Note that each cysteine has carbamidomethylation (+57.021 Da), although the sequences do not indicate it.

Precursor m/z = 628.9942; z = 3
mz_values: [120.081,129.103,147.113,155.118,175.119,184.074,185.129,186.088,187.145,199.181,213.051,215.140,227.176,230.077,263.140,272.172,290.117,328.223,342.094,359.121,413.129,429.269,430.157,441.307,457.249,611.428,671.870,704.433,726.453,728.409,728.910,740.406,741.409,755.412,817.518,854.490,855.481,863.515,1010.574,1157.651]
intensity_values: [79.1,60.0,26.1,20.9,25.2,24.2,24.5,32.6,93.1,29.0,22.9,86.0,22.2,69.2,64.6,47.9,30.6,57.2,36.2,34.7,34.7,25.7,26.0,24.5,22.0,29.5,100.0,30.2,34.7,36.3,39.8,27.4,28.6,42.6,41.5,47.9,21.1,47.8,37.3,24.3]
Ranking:
- DNEAIGQFFHDIIIPR | confident
Modifications: none
Intensity explained: 54%
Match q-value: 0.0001
Peak assignments:
m/z 120.081: immonium F
m/z 175.119: y(1)
m/z 185.129: int. AI
m/z 186.088: int. GQ
m/z 199.181: int. II-CO
m/z 213.051: b(2)-NH3
m/z 227.176: int. II
m/z 230.077: b(2)
m/z 272.172: y(2)
m/z 342.094: b(3)-NH3
m/z 359.121: b(3)
m/z 413.129: b(4)-NH3
m/z 430.157: b(4)
m/z 611.428: y(5)
m/z 671.870: y(11)^2
m/z 726.453: y(6)
m/z 728.409: y(12)^2
m/z 728.910: y(12)^2+i
m/z 755.412: y(13)-NH3^2
m/z 863.515: y(7)
m/z 1010.574: y(8)
m/z 1157.651: y(9)

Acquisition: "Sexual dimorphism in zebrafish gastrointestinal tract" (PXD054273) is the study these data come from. Species sampled: Danio rerio. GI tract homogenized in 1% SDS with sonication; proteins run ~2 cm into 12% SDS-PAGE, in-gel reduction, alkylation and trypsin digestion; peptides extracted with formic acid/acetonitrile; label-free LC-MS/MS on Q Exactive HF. Conditions of this sample: material: gastrointestinal tract. The proteins were cleaved with trypsin. Spectra were acquired by HCD fragmentation; the instrument was Q Exactive HF.